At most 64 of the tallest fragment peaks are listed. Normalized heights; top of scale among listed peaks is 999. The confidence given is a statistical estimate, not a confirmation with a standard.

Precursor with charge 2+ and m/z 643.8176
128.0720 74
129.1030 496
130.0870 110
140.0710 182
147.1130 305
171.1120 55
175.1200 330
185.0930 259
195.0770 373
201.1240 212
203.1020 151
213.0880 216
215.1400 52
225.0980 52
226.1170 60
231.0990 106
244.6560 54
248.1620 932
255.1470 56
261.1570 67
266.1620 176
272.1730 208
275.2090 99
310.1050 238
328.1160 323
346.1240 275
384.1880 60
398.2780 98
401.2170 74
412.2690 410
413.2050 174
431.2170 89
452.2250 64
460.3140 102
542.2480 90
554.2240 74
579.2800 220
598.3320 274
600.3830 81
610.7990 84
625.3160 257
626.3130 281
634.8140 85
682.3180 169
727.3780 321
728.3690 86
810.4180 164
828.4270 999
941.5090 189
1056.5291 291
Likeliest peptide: ETDITEADHKK (prob. 99%)
Chemical formula: C53H87N15O22 | Error: +4.4 ppm | Intensity explained: 52% | Bonds covered: 8 of 10 | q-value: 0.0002 | Neutral mass: 1285.621 Da | Residues the ladder does not order: E1-T2, A7-D8
What each peak is:
  129.1030 y1-H2O
  130.0870 y1-NH3
  147.1130 y1
  203.1020 a2
  213.0880 b2-H2O
  215.1400 int. IT
  231.0990 b2
  266.1620 int. HK
  275.2090 y2
  328.1160 b3-H2O
  346.1240 b3
  412.2690 y3
  431.2170 int. TDIT
  452.2250 int. ADHK
  542.2480 b5-H2O
  598.3320 y5
  634.8140 prec-H2O++
  727.3780 y6
  810.4180 y7-H2O
  828.4270 y7
  941.5090 y8
  1056.5291 y9

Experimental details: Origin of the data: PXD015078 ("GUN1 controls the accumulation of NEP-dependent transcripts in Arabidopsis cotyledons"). The sample analysed here came from Arabidopsis thaliana. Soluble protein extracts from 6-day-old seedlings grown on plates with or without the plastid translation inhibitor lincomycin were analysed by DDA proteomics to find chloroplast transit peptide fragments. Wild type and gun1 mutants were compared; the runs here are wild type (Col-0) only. The sample: strain: Col-0; genotype: wild type; material: seedlings (cotyledons); treatment: lincomycin; time: 6 days after sowing; extract: soluble protein fraction. Digestion: trypsin. Spectra were acquired on Q Exactive.